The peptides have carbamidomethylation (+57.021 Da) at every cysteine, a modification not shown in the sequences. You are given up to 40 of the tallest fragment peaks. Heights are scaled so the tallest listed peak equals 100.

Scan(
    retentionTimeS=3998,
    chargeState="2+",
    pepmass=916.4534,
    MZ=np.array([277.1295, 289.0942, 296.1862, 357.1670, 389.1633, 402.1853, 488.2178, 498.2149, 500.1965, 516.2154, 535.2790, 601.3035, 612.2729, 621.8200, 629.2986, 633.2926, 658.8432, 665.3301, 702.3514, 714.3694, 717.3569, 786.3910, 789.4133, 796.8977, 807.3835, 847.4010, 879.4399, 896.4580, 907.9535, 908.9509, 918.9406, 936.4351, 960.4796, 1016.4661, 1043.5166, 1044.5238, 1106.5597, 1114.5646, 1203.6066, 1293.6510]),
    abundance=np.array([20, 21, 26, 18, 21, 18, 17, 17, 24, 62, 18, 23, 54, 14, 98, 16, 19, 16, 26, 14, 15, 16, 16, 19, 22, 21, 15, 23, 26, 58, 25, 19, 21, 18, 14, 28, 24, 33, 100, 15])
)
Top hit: QVCQLPGLFSYAQHIA
Posterior probability: 90%
Chemical formula: C83H126N22O23S
Theoretical neutral mass: 1830.9087 Da
Precursor error: -9.0 ppm
Intensity explained: 53%
Cleavages seen: 7 of 15
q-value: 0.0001
Measured neutral mass: 1830.892 Da
Cleavage: one end was not made by the enzyme
Peaks accounted for:
1203.6066  y11
629.2986  b5
516.2154  b4
612.2729  b5-NH3
907.9535  precursor-NH3(2+)
702.3514  y6
1106.5597  y10
601.3035  a5
896.4580  b8
289.0942  internal CQ
936.4351  y8
658.8432  y12(2+)
498.2149  b4-H2O
879.4399  b8-NH3
1293.6510  b11
714.3694  y13-NH3(2+)
1043.5166  b9

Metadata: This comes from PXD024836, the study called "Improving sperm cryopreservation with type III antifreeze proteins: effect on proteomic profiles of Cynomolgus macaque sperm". Experimental condition: organism: Macaca fascicularis; material: sperm. The peptides come from proteins digested with trypsin. Data were collected on timsTOF Pro.